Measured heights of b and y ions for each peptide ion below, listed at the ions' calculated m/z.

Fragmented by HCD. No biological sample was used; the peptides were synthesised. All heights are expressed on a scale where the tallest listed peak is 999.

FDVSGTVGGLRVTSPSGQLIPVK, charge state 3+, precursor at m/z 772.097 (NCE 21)
147.113 26 y1
263.103 505 b2
343.234 195 y3
362.171 298 b3
449.203 149 b4
456.318 17 y4
469.787 131 y9(2+)
506.225 33 b5
513.303 46 y10(2+)
545.288 56 b11(2+)
569.402 11 y5
594.822 60 b12(2+)
607.272 72 b6
613.361 9 y12(2+)
645.346 72 b13(2+)
688.862 61 b14(2+)
691.412 70 y13(2+)
706.341 98 b7
737.388 15 b15(2+)
747.954 24 y14(2+)
763.362 79 b8
776.464 171 y15(2+)
804.975 762 y16(2+)
841.514 19 y8
854.509 311 y17(2+)
873.444 16 b18(2+)
905.033 159 y18(2+)
929.987 40 b19(2+)
933.544 634 y19(2+)
938.567 119 y9
977.060 999 y20(2+)
986.529 70 b20(2+)
1025.599 74 y10
1026.594 428 y21(2+)
1084.108 101 y22(2+)
1084.589 115 b22(2+)
1126.647 31 y11
1188.637 13 b12
1225.715 15 y12
1289.685 18 b13
1376.717 25 b14

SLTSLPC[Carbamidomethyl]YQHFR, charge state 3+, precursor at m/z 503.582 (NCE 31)
175.119 49 y1
201.123 162 b2
230.127 6 y3(2+)
302.171 29 b3
322.187 56 y2
375.688 5 y5(2+)
389.203 4 b4
455.703 66 y6(2+)
459.246 82 y3
504.229 999 y7(2+)
560.771 123 y8(2+)
587.305 71 y4
604.287 30 y9(2+)
654.811 59 y10(2+)
750.368 136 y5
910.399 116 y6
1007.452 413 y7
1120.536 15 y8
1207.568 5 y9

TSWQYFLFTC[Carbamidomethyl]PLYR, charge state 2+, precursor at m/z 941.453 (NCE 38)
175.119 773 y1
338.182 205 y2
548.319 421 y4
708.350 370 y5
809.397 620 y6
956.466 999 y7
1069.550 655 y8
1216.618 947 y9
1379.682 449 y10
1507.740 71 y11

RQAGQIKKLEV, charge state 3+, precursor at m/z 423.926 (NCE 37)
118.086 404 y1
178.606 50 b3(2+)
207.116 70 b4(2+)
247.129 17 y2
271.146 22 b5(2+)
285.167 695 b2
356.204 417 b3
413.226 979 b4
455.783 75 b8(2+)
488.308 139 y4
512.325 185 b9(2+)
541.284 999 b5
576.846 52 b10(2+)
616.403 151 y5
654.368 518 b6
729.487 24 y6
782.463 439 b7
910.558 29 b8

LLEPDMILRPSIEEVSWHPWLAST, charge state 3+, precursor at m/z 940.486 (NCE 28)
120.066 126 y1
207.098 216 y2
227.175 999 b2
356.218 213 b3
391.219 28 y4
577.298 30 y5
674.351 420 y6
699.338 33 b6
811.410 79 y7
812.422 55 b7
925.506 22 b8
947.976 47 y16(2+)
997.489 26 y8
1004.518 49 y17(2+)
1005.024 74 b17(2+)
1061.060 39 y18(2+)
1073.554 33 b18(2+)
1081.607 48 b9
1084.521 90 y9
1126.580 95 y19(2+)
1183.589 57 y10
1184.094 42 y20(2+)
1215.120 39 b20(2+)
1232.620 528 y21(2+)
1271.662 40 b21(2+)
1297.141 157 y22(2+)
1307.180 37 b22(2+)

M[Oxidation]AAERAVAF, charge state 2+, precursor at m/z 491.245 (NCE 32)
166.086 999 y1
219.080 297 b2
237.123 427 y2
288.134 70 b5(2+)
290.117 93 b3
323.652 264 b6(2+)
373.187 104 b7(2+)
408.705 37 b8(2+)
563.330 119 y5
575.261 50 b5
646.298 277 b6
692.373 319 y6
745.366 400 b7
763.410 919 y7
816.403 282 b8
834.447 415 y8

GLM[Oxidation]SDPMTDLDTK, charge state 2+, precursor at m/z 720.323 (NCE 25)
147.113 102 y1
171.113 140 b2
248.160 216 y2
318.148 263 b3
363.187 149 y3
405.180 56 b4
476.271 123 y4
520.207 226 b5
591.298 52 y5
635.271 520 y11(2+)
692.346 229 y6
748.300 31 b7
920.439 999 y8
1035.466 214 y9
1122.498 559 y10
1269.534 89 y11

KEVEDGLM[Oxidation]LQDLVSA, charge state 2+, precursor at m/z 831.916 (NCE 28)
177.087 285 y2
258.145 56 b2
276.155 111 y3
357.213 77 b3
389.239 15 y4
459.715 126 b8(2+)
486.256 109 b4
516.258 78 b9(2+)
580.287 159 b10(2+)
601.283 133 b5
632.325 19 y6
637.800 999 b11(2+)
658.304 33 b6
694.342 289 b12(2+)
743.877 66 b13(2+)
771.388 184 b7
787.393 85 b14(2+)
918.424 314 b8
1031.508 224 b9
1159.566 112 b10
1274.593 251 b11
1387.677 151 b12
1486.746 39 b13

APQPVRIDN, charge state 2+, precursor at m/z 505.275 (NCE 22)
133.061 95 y1
169.097 122 b2
248.088 41 y2
297.156 157 b3
357.201 16 y6(2+)
361.172 16 y3
381.735 8 b7(2+)
394.208 9 b4
421.230 110 y7(2+)
439.248 82 b8(2+)
469.756 601 y8(2+)
493.277 17 b5
517.273 56 y4
616.341 17 y5
649.378 14 b6
713.394 999 y6
762.462 24 b7
841.453 219 y7
877.489 36 b8
938.505 11 y8